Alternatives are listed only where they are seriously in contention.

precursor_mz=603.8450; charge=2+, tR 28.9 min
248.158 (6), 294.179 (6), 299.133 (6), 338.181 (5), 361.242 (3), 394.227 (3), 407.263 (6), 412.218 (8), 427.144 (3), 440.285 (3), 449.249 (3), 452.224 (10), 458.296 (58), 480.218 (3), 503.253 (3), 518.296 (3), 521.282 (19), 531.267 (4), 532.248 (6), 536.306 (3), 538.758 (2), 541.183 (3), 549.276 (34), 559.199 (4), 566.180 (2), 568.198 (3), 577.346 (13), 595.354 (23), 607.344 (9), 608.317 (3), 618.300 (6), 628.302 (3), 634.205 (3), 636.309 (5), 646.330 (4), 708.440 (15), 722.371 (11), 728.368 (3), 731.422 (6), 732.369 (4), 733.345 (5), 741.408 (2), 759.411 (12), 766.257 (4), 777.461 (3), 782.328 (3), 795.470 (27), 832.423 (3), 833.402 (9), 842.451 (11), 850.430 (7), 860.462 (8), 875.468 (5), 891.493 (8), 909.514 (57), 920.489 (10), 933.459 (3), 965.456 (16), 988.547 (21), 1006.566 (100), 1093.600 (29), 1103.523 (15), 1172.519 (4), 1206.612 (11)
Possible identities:
1. LSPNSLHPLTK (prob. 0.99)
Modifications: none
Elemental formula: C54H91N15O16
Bonds covered: 9 of 10
Peak annotations:
248.158 6 y2
294.179 6 unassigned
299.133 6 internal SPN
338.181 5 internal SLH
361.242 3 y3
394.227 3 unassigned
407.263 6 unassigned
412.218 8 b4
427.144 3 unassigned
440.285 3 y4-H2O
449.249 3 internal HPLT
452.224 10 internal NSLH
458.296 58 y4
480.218 3 unassigned
503.253 3 unassigned
518.296 3 unassigned
521.282 19 unassigned
531.267 4 unassigned
532.248 6 unassigned
536.306 3 unassigned
538.758 2 unassigned
541.183 3 unassigned
549.276 34 internal PNSLH
559.199 4 unassigned
566.180 2 unassigned
568.198 3 unassigned
577.346 13 y5-H2O
595.354 23 y5
607.344 9 unassigned
608.317 3 unassigned
618.300 6 unassigned
628.302 3 unassigned
634.205 3 unassigned
636.309 5 unassigned
646.330 4 internal PNSLHP
708.440 15 y6
722.371 11 unassigned
728.368 3 unassigned
731.422 6 unassigned
732.369 4 b7-NH3
733.345 5 unassigned
741.408 2 unassigned
759.411 12 unassigned
766.257 4 unassigned
777.461 3 y7-H2O
782.328 3 unassigned
795.470 27 y7
832.423 3 unassigned
833.402 9 unassigned
842.451 11 unassigned
850.430 7 unassigned
860.462 8 unassigned
875.468 5 unassigned
891.493 8 unassigned
909.514 57 y8
920.489 10 unassigned
933.459 3 unassigned
965.456 16 unassigned
988.547 21 y9-H2O
1006.566 100 y9
1093.600 29 y10
1103.523 15 unassigned
1172.519 4 unassigned
1206.612 11 unassigned

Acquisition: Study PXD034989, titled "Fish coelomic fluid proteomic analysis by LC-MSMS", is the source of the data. Digest: trypsin. Spectra were acquired on timsTOF Pro.